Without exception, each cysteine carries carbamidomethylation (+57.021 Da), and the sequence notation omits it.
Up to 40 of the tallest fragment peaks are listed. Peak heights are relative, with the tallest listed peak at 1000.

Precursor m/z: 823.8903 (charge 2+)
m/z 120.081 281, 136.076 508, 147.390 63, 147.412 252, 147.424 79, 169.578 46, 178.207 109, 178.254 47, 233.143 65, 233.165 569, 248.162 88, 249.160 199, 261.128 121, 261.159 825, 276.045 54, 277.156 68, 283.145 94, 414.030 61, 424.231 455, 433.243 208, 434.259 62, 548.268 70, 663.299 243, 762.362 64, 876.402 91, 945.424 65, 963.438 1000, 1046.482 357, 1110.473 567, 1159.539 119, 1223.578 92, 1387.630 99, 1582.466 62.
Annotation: y_2 +TK = 248.162; y_4 +NA = 433.243; y_5 +D = 548.268; y_6 +D = 663.299; y_7 +V = 762.362; y_8 +N = 876.402; y_9 +S = 963.438; y_10 +M[+15.9949] = 1110.473; y_11 +L = 1223.578; b_2 +LF = 261.159; b_3 +Y = 424.231; y_9-H2O = 945.424; y_10-CH4SO = 1046.482; a_2 = 233.165; int(YL-CO) = 249.160; int(LM[+15.9949]) = 261.128; int(YL) = 277.156; imm. F = 120.081; imm. Y = 136.076
First choice: LFYLM[+15.9949]SNVDDNATK, very high
Modifications: oxidation on M5
Elemental formula: C72H111N17O25S
Bonds covered: 10 of 13
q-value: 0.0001
Precursor neutral mass: 1645.766 Da

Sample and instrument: Organisms in this study: Spodoptera frugiperda and Trichoplusia ni. Sample conditions: strain: High Five; material: cells; extract: tryptic peptides, high pH reversed-phase prefractionated; method: MaxQuant Andromeda peak list, HCD FTMS. Peptides were generated by digestion with trypsin. These are deconvoluted peaks, so an ion of higher charge, the precursor included, can appear at its 1+ m/z.